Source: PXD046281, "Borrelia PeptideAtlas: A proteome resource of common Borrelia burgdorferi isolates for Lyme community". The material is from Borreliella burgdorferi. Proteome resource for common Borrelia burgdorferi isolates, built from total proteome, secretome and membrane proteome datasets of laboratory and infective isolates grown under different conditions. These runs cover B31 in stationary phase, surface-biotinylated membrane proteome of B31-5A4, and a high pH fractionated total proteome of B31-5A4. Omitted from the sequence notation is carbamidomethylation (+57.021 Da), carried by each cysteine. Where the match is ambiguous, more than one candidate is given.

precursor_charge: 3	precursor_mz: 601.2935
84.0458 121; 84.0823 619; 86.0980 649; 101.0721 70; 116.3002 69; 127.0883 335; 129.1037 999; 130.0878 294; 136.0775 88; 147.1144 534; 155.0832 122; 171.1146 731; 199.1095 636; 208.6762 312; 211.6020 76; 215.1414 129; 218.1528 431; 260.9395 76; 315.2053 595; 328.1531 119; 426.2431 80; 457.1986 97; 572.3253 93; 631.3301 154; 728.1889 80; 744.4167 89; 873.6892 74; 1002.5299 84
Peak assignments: -
Candidate peptides: unassigned